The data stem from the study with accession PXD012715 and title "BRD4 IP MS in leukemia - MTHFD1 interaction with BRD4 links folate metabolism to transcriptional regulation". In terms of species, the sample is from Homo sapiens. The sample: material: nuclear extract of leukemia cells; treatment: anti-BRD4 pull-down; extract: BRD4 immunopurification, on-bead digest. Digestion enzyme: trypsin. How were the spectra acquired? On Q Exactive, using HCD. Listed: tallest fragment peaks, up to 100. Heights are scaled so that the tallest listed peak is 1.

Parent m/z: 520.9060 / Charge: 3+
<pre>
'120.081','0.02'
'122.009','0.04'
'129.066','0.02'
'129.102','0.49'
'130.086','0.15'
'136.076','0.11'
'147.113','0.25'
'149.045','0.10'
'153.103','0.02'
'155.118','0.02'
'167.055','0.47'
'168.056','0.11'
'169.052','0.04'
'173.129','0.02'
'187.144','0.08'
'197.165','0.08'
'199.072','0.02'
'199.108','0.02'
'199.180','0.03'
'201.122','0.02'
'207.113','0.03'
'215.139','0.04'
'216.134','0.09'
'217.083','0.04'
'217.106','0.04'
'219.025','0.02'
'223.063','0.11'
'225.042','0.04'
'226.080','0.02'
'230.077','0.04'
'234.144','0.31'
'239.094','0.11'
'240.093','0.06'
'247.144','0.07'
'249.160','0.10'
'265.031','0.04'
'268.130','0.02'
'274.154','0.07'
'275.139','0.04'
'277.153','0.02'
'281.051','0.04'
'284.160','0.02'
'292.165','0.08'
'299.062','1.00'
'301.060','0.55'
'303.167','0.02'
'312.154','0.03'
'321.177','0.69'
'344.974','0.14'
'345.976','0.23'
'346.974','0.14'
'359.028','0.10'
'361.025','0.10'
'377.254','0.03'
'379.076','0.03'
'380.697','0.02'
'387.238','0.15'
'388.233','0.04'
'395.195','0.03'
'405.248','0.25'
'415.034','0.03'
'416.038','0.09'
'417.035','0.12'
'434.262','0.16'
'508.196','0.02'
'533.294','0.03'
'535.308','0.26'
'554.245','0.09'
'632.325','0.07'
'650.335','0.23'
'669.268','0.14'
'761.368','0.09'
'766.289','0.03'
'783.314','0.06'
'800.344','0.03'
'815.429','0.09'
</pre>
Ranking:
1) KYIC[+45.9877]DNQDTISSK, 99%
Mass error: +0.1 ppm
Matched intensity: 45%
Backbone bonds with an ion: 11 of 12
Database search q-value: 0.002
Protein's organism: Bos taurus
Observed mass: 1559.696 Da
Peptide ends: one end was not made by the enzyme
What each peak is: 129.102 y1-H2O, 130.086 y1-NH3, 136.076 immonium Y, 147.113 y1, 216.134 y2-H2O, 234.144 y2, 274.154 b2-H2O, 275.139 b2-NH3, 292.165 b2, 303.167 y3-H2O, 321.177 y3, 377.254 a3, 379.076 internal-C[+45.9877]DN, 380.697 y7-H2O(2+), 387.238 b3-H2O, 405.248 b3, 434.262 y4, 535.308 y5, 554.245 b4, 632.325 y6-H2O, 650.335 y6, 669.268 b5, 761.368 y7-NH3, 766.289 b6-NH3, 783.314 b6